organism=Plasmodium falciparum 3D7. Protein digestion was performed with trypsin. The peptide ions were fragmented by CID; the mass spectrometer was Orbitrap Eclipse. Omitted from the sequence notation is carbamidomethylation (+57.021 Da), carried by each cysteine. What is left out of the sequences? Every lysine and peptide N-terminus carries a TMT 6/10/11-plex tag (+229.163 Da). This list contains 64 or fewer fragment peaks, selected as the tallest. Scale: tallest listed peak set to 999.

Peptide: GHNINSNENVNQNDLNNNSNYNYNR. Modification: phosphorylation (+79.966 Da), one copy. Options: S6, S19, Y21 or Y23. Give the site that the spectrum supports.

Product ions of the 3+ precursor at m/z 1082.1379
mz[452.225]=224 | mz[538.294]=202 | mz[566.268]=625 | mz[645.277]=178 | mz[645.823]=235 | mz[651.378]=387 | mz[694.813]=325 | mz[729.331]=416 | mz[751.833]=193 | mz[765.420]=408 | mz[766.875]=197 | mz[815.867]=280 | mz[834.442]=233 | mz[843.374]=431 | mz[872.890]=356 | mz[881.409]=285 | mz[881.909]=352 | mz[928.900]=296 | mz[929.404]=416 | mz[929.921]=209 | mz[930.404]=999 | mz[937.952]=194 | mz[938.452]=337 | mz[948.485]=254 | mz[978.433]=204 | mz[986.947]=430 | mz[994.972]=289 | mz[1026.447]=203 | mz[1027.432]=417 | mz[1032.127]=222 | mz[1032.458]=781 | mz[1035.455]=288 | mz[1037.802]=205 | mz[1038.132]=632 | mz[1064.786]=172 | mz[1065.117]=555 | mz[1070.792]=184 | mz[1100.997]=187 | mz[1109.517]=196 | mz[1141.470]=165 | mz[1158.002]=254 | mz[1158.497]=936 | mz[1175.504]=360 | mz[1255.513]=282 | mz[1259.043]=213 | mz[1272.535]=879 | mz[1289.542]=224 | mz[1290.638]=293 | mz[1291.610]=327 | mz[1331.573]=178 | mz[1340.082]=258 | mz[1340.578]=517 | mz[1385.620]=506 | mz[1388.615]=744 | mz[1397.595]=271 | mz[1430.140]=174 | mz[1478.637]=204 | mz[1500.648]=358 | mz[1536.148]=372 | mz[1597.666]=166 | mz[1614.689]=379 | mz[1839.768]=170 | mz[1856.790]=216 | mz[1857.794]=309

The modified site is S6, giving GHNINS[+79.9663]NENVNQNDLNNNSNYNYNR. For y7 at 930.404, y9 at 1158.497 and y10 at 1272.535, S6 gives a match and placement on S19 gives none. The site that agrees with y7 at 930.404, y9 at 1158.497 and y10 at 1272.535 is S6 and not Y21. Modification at S6 explains y7 at 930.404, y9 at 1158.497 and y10 at 1272.535; modification at Y23 does not.

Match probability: 99%
Labelled peaks:
ion	m/z
y3	452.225
b3	538.294
y4	566.268
b9^2	645.277
b10-H3PO4^2	645.823
b4	651.378
b10^2	694.813
y5	729.331
b11^2	751.833
b5	765.420
b12-H3PO4^2	766.875
b12^2	815.867
b6-H3PO4	834.442
y6	843.374
b13^2	872.890
b14-H3PO4^2	881.409
b14-H3PO4^2+i	881.909
y15^2	928.900
y15^2+i	929.404
y7	930.404
b15-H3PO4^2	937.952
b15-H3PO4^2+i	938.452
b7-H3PO4	948.485
y16^2	978.433
b15^2	986.947
b16-H3PO4^2	994.972
y8-H2O	1026.447
y8-NH3	1027.432
y17^2	1035.455
y9-NH3	1141.470
b18^2	1158.002
y9	1158.497
b8	1175.504
y10-NH3	1255.513
y10	1272.535
b9	1289.542
b10-H3PO4	1290.638
b21^2	1340.082
b21^2+i	1340.578
y11	1385.620
b10	1388.615
b23^2	1478.637
y12	1500.648
y13-NH3	1597.666
y13	1614.689
y15-NH3	1839.768
y15	1856.790
y15+i	1857.794